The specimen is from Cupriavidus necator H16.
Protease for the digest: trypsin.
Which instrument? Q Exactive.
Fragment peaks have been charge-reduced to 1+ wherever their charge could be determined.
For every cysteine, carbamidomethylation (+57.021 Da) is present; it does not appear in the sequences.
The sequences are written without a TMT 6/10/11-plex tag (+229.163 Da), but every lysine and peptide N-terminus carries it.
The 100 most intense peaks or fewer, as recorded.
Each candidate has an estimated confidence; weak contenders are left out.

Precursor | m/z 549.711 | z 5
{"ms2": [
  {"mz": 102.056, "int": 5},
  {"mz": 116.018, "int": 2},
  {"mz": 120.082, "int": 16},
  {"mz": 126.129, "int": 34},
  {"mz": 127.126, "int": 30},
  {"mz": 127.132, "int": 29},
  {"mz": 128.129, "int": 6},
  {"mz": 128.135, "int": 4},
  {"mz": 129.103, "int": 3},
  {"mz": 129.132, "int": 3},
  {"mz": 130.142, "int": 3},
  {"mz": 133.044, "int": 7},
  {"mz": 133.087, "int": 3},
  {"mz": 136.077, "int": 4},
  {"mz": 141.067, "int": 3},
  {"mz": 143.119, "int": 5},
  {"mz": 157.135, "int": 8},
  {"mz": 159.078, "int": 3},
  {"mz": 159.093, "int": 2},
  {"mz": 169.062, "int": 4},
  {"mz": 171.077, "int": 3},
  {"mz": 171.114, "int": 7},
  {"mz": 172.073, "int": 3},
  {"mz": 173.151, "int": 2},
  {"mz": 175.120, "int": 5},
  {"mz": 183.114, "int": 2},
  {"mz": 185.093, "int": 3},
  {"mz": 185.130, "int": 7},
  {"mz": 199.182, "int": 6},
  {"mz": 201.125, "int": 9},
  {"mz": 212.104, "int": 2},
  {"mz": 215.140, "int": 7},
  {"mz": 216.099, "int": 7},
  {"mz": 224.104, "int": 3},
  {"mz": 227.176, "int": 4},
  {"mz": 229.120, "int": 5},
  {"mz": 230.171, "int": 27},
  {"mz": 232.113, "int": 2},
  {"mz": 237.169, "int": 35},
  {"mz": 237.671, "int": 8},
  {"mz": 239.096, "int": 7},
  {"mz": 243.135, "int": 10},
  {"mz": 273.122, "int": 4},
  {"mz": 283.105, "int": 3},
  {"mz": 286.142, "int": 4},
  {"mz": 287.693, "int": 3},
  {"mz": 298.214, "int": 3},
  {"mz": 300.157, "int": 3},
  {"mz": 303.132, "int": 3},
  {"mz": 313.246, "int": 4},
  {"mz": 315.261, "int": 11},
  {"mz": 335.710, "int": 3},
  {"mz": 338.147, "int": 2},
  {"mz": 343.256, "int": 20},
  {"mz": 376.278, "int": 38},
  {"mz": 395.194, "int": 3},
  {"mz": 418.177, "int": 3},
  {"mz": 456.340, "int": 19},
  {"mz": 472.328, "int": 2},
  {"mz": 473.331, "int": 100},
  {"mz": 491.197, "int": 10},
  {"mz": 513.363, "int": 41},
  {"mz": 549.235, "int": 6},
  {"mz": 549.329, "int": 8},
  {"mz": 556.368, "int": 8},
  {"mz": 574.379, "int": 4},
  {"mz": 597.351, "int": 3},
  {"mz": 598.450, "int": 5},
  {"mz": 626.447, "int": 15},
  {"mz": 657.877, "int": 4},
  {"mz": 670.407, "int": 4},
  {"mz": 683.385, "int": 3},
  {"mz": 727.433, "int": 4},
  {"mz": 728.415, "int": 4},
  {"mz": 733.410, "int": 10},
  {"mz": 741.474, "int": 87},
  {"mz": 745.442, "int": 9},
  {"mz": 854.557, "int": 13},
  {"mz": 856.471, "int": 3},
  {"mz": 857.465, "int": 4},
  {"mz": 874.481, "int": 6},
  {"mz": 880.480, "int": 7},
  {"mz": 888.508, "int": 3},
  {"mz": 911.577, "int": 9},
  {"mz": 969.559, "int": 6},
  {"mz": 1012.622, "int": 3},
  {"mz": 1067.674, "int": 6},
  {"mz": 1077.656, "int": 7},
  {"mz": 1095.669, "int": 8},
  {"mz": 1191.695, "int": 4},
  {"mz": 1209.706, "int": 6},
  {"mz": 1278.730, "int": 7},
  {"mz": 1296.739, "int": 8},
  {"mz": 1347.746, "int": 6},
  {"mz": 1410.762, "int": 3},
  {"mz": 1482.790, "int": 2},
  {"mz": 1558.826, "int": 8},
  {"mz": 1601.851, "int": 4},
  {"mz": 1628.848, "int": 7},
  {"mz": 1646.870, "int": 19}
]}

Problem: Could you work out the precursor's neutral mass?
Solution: It comes to 2743.519 Da, via (m/z − 1.00728) × 5.

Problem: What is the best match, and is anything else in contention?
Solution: IIGIDLGTTNSCVAILEGNTPK (0.99)

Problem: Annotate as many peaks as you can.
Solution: 376.28: y1+; 473.33: y2+; 237.17: y2++; 574.38: y3+; 287.69: y3++; 745.44: y5+; 874.48: y6+; 343.26: b1+; 456.34: b2+; 513.36: b3+; 626.45: b4+; 741.47: b5+; 854.56: b6+; 911.58: b7+; 1012.62: b8+; 556.37: y3-H2O+; 670.41: y4-H2O+; 335.71: y4-H2O++; 727.43: y5-H2O+; 728.42: y5-NH3+; 856.47: y6-H2O+; 857.47: y6-NH3+; 969.56: y7-H2O+; 1095.67: b9-H2O+; 1209.71: b10-H2O+; 1296.74: b11-H2O+; 315.26: a1+; 598.45: a4+; 141.07: int. GT-H2O; 143.12: int. IG-CO; 157.14: int. AI-CO; 159.08: int. GT; 171.11: int. IG; 172.07: int. GN; 185.13: int. AI; 199.18: int. IL-CO; 201.13: int. ID-CO; 215.14: int. LE-CO; 216.10: int. TN; 227.18: int. IL; 229.12: int. ID; 243.14: int. LE; 273.12: int. GNT; 286.14: int. GID; 298.21: int. AIL; 300.16: int. LEG; 303.13: int. TNS; 418.18: int. SCVA; 102.06: E immonium; 133.04: C(cam) immonium; 230.17: intact tag; 126.13: reporter; 127.13: reporter; 127.13: reporter; 128.13: reporter; 128.14: reporter; 129.13: reporter; 130.14: reporter; 237.67: y2++ M+1

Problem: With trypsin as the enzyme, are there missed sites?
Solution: Zero.

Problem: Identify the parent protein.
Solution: Chaperone protein DnaK (dnaK, Q0K757), residues 4 to 25.

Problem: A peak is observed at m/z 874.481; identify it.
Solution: The identity of the m/z 874.481 peak is y6+: the last 6 residues (EGNTPK), charge 1+.

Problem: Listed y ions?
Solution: y1, y2, y3, y5 and y6.